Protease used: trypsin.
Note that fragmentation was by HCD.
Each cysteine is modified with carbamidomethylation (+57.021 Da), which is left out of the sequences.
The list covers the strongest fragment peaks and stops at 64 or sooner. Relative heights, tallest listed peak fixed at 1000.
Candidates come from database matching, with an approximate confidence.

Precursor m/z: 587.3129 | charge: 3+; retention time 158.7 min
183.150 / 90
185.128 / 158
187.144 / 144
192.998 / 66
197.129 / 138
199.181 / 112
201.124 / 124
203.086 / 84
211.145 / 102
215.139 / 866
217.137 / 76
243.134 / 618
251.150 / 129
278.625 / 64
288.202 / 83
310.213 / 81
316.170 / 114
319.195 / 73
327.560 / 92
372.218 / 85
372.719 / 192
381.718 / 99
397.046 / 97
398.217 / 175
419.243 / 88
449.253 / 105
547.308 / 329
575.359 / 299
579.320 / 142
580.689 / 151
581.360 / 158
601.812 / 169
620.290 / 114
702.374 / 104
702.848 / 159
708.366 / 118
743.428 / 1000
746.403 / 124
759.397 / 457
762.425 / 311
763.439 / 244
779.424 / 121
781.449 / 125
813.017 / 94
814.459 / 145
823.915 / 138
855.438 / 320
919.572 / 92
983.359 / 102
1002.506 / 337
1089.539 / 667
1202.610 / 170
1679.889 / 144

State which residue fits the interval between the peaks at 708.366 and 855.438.
The gap equals 147.072 and corresponds to phenylalanine (F), which has a residue mass of 147.068.

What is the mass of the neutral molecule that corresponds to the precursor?
1758.917 Da, from (m/z − 1.00728) × 3.

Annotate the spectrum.
185.128: int(LA), 201.124: int(LS), 203.086: int(AM), 215.139: a2+, 243.134: b2+, 316.170: int(LAM), 579.320: y4+, 601.812: y9++, 702.848: y11++, 708.366: y5+, 759.397: y12++, 823.915: y13++, 855.438: y6+, 1002.506: y7+, 1089.539: y8+, 1202.610: y9+

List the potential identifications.
LELAMLSFFEQ(+0.98)FRK (99%)